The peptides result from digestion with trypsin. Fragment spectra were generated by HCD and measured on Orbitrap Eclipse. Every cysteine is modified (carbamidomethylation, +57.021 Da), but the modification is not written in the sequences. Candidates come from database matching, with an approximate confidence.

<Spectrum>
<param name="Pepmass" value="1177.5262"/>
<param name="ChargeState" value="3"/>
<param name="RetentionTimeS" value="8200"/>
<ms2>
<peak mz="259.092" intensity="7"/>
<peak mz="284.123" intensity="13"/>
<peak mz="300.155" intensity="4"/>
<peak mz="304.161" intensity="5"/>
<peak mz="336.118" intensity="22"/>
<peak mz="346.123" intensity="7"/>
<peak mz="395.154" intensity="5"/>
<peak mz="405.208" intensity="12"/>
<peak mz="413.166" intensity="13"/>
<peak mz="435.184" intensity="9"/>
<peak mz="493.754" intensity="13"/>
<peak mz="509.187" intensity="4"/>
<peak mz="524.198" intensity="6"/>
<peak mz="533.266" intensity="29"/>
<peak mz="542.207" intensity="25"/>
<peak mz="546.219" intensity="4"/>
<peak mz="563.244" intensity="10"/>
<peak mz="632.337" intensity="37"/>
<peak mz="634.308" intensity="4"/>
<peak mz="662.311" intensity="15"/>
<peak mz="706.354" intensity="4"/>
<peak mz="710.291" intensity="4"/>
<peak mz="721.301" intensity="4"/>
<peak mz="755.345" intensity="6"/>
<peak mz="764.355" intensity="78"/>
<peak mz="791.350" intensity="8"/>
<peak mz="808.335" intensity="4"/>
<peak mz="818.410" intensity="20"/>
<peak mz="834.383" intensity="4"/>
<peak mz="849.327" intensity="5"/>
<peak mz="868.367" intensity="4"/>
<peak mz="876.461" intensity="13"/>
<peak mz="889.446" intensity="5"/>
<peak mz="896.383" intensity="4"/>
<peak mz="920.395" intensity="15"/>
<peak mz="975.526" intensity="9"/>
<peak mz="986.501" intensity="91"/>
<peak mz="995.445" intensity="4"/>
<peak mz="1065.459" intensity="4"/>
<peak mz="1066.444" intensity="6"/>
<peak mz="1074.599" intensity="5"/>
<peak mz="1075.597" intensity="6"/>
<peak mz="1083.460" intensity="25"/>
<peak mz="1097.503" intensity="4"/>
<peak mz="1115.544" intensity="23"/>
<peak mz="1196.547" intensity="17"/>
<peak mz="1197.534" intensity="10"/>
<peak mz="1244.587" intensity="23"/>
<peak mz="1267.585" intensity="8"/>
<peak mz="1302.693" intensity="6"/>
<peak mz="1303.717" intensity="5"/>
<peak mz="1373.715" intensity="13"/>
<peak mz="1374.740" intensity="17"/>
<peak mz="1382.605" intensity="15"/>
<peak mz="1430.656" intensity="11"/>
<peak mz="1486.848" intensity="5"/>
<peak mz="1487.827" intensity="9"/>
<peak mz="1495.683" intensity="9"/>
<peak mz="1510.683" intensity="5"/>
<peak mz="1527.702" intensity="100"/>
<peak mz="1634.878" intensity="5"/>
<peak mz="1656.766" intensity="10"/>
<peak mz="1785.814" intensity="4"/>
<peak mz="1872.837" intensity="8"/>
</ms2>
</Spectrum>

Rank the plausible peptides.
{"DGYVQVEEYIADLYSEEPGEEEPAWVQTER": 0.99}

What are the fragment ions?
1527.702 is y13, 986.501 is y8, 764.355 is y13^2, 632.337 is y5, 533.266 is y4, 542.207 is int PGEEE, 1083.460 is b9, 1244.587 is y10, 1115.544 is y9, 336.118 is b3, 818.410 is y6, 1196.547 is b10, 662.311 is b6, 920.395 is b8, 1382.605 is b12, 284.123 is int EPG, 413.166 is int EEPG, 493.754 is y8^2, 405.208 is y3, 1430.656 is y12, 563.244 is b5, 435.184 is b4, 1495.683 is b13, 1267.585 is b11, 1872.837 is y16, 791.350 is b7, 346.123 is int SEE, 259.092 is int EE, 1066.444 is b9-NH3, 755.345 is y13-H2O^2, 889.446 is y7, 304.161 is y2, 1510.683 is y13-NH3, 300.155 is int IAD, 1065.459 is b9-H2O, 546.219 is b5-NH3, 509.187 is int YSEE

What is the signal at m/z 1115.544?
The peak at m/z 1115.544 comes from y9, that is, the last 9 residues (EPAWVQTER), charge 1+.

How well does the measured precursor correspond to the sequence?
Using the theoretical m/z of 1177.5301, one obtains an error of -3.3 ppm.